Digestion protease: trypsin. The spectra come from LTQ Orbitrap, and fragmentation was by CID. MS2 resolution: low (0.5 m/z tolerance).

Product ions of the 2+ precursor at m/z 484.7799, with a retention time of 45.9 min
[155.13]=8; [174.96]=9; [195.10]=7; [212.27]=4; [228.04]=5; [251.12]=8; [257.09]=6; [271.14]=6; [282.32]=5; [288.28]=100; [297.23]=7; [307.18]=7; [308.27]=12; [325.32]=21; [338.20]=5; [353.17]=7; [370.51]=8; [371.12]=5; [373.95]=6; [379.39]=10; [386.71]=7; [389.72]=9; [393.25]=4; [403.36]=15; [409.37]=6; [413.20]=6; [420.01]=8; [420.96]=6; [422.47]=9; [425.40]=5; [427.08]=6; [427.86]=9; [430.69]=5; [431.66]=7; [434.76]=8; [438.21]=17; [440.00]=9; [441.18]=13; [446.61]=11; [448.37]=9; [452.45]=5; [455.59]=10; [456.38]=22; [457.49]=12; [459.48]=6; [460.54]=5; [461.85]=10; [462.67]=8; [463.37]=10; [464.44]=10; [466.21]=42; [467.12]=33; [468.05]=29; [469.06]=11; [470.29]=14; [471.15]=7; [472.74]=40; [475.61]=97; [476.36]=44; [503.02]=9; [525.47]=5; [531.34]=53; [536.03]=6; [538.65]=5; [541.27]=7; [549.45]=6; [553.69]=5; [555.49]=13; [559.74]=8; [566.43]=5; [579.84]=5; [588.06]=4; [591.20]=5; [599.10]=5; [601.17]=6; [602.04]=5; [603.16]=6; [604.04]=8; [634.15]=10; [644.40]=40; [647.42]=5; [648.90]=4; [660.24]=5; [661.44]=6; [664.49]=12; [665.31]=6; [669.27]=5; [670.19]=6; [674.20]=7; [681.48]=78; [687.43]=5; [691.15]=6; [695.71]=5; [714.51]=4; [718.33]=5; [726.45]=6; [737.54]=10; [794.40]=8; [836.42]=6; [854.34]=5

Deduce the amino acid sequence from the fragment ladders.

The precursor appears at m/z 484.7799 with charge 2+; its neutral mass is 967.545 Da.

Take water plus a proton (19.018) as the start and read the y series from the C-terminus:
y1 174.96: +155.94 = R
y2 288.28: +113.32 = L/I
y3 403.36: +115.08 = D
y4 531.34: +127.98 = K/Q
y5 644.40: +113.06 = L/I
From the end of the y ladder to the whole peptide (MH+): 324.15 = residues not identified by this step

b series, read from the N-terminus, beginning at a proton (1.007):
b2 212.27: +211.26 = a mass that would fit N + P
b3 325.32: +113.05 = L/I
b4 438.21: +112.89 = L/I
b5 566.43: +128.22 = K/Q
b6 681.48: +115.05 = D
b7 794.40: +112.92 = L/I
From the last b ion to the whole peptide (MH+, less water): 156.14 = R

What the steps support is [211.26]LL(K/Q)DLR; they leave the rest open. Each L may be isoleucine.

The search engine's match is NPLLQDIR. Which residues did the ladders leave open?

NP weighs 211.096, for the gap of 211.26.
The peptide's calculated mass is 967.545 Da.

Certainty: 99%
Ions assigned: 288.28 y2; 475.61 precursor-H2O(2+); 681.48 b6; 531.34 y4; 644.40 y5; 325.32 b3; 438.21 b4; 403.36 y3; 664.49 b6-NH3; 308.27 b3-NH3; 379.39 y6(2+); 174.96 y1; 427.86 y7(2+); 794.40 b7; 297.23 a3; 307.18 b3-H2O; 195.10 b2-NH3; 665.31 b6-NH3 M+1; 549.45 b5-NH3; 566.43 b5; 212.27 b2